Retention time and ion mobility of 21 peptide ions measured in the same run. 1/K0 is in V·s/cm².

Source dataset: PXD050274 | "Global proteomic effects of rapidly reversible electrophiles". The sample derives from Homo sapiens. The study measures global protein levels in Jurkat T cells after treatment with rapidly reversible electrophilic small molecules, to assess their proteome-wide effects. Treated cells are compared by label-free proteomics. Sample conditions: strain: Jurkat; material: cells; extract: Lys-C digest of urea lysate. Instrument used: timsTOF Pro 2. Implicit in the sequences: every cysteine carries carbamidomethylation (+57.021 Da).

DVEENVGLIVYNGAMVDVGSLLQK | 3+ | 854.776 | 54.7 min | 1.075
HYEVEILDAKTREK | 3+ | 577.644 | 23.1 min | 0.859
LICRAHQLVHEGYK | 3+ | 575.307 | 18.4 min | 0.816
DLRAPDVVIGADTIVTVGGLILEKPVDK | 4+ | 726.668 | 50.8 min | 0.965
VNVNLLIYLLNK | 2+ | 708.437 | 50.4 min | 0.948
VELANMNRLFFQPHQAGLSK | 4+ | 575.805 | 35.9 min | 0.856
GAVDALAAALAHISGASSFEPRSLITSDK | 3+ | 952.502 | 49.3 min | 1.117
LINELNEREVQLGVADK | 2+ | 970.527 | 31.3 min | 1.140
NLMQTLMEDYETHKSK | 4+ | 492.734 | 38.7 min | 0.741
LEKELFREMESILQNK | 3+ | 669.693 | 42.1 min | 0.850
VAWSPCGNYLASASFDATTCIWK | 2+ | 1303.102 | 45.7 min | 1.262
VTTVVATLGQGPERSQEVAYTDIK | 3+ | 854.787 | 32.6 min | 1.059
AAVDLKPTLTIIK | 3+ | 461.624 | 33.9 min | 0.778
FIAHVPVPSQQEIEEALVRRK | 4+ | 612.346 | 36.4 min | 0.869
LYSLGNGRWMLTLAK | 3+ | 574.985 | 39.7 min | 0.799
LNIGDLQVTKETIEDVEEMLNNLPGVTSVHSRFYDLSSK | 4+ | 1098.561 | 56.5 min | 1.099
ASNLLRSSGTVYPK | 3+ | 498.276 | 24.4 min | 0.805
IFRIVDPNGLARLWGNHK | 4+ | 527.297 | 38.5 min | 0.775
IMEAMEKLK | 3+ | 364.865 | 25.2 min | 0.711
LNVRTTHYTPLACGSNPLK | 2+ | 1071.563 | 27.0 min | 1.232
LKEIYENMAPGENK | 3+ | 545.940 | 24.9 min | 0.818